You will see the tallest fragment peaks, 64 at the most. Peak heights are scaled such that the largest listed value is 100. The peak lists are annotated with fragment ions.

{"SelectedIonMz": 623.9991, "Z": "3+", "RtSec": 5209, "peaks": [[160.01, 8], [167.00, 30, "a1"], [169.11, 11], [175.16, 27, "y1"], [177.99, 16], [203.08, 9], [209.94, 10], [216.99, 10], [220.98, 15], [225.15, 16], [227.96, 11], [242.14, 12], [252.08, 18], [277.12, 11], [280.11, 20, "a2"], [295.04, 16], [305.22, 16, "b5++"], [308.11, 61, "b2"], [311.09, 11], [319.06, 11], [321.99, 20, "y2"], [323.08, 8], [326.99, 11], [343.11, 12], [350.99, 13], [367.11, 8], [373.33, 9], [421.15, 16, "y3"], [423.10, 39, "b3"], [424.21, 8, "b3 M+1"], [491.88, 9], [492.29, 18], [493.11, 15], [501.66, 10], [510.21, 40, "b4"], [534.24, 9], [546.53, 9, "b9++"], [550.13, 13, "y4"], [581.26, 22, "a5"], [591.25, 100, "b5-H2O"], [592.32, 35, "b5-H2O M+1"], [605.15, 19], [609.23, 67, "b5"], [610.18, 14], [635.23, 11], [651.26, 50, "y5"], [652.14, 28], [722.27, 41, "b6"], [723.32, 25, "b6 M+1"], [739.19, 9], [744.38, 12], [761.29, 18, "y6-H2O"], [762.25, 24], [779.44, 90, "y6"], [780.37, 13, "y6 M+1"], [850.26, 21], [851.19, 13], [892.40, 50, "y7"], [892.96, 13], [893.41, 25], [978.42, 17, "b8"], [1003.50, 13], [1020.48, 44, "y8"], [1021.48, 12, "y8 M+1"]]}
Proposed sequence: (cam)-HLDSVLQQLQTEVFR [55%]; H(cam)LDSVLQQLQTEVFR [20%]; something else [25%]
The site of the modification is ambiguous.

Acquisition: Enzymatic digestion was performed using trypsin. The fragmentation method was HCD. Expect fragment mass errors of up to 0.5 m/z.